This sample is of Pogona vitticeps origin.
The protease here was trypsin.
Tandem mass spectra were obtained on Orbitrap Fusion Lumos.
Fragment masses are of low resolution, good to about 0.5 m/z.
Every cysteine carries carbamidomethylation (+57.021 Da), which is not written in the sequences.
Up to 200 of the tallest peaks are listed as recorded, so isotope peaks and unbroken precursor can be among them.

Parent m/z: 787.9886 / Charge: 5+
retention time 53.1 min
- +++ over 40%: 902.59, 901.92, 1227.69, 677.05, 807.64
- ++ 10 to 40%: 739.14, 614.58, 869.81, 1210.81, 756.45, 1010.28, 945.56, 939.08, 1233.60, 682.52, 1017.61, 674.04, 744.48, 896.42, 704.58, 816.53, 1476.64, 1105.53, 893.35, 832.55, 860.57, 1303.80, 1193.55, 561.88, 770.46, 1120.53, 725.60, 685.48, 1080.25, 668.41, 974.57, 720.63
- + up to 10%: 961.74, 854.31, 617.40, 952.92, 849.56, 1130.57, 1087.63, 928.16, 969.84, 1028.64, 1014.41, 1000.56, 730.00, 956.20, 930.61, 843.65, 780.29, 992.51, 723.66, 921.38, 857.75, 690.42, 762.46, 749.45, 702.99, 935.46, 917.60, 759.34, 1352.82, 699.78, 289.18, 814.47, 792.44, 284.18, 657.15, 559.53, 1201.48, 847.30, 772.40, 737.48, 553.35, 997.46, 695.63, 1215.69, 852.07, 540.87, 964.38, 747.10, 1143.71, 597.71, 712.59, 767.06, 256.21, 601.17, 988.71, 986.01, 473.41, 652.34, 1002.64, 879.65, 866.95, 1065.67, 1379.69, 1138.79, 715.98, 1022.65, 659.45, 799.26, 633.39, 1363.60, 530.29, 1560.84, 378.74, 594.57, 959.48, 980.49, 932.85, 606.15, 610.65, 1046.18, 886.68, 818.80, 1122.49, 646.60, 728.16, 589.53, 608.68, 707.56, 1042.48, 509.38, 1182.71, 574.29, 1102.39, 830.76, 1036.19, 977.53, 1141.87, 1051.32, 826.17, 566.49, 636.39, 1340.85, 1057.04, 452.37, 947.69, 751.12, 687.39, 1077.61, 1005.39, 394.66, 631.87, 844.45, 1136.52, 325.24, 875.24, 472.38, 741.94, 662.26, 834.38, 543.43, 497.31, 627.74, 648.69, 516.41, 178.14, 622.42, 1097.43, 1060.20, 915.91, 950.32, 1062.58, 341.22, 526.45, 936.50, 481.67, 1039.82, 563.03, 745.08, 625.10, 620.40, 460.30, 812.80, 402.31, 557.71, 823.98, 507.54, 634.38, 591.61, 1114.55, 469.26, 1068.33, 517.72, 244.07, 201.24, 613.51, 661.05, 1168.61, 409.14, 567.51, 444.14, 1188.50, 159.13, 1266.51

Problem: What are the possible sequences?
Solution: ISKTESGLECQPWGSQEPHSHGYIPLNFPEKNLR (0.99)

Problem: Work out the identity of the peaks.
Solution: 159.13 [immonium W], 201.24 [b2], 402.31 [y3], 530.29 [y4], 614.58 [y10²⁺], 617.40 [b11²⁺], 659.45 [y5], 674.04 [y17³⁺], 756.45 [y6], 807.64 [y21³⁺], 816.53 [b8], 849.56 [y14²⁺], 869.81 [y22³⁺], 901.92 [y23³⁺], 945.56 [b9], 961.74 [y16²⁺], 1000.56 [y8-NH3], 1010.28 [y17²⁺], 1017.61 [y8], 1105.53 [b10], 1130.57 [y9], 1210.81 [y21²⁺], 1227.69 [y10], 1233.60 [b11], 1303.80 [y22²⁺], 1340.85 [y11]